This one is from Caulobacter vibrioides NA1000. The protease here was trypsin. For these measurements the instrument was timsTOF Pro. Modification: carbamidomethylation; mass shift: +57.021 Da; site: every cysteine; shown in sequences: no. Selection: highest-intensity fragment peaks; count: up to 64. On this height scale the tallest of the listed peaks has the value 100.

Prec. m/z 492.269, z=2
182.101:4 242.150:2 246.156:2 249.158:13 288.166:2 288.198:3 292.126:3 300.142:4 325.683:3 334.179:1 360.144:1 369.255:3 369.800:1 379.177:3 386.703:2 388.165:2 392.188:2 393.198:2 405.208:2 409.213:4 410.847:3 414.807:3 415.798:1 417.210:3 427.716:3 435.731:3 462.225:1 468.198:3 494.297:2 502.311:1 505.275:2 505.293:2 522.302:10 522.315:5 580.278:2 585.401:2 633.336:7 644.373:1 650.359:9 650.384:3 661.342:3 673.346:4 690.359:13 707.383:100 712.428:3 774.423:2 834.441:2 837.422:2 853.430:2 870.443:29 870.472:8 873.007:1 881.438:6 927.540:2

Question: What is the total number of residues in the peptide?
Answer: 8 amino acid residues.

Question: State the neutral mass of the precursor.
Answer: Mass (neutral) 982.523 Da, computed as (m/z − 1.00728) × 2.

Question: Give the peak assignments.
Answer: 242.150 -> int QL, 246.156 -> y2, 249.158 -> a2, 325.683 -> y5^2+, 334.179 -> b3, 392.188 -> y3-NH3, 409.213 -> y3, 435.731 -> y7^2+, 505.275 -> y4-NH3, 522.302 -> y4, 633.336 -> y5-NH3, 650.359 -> y5, 690.359 -> y6-NH3, 707.383 -> y6, 870.443 -> y7

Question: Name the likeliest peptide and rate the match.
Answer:
  LYGQLYAR (prob. 0.99)

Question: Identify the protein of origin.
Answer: Leucyl/phenylalanyl-tRNA--protein transferase (aat, B8GWN5), residues 95 to 102.

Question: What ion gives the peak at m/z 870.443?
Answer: m/z 870.443, ion y7, the last 7 residues (YGQLYAR), charge 1+.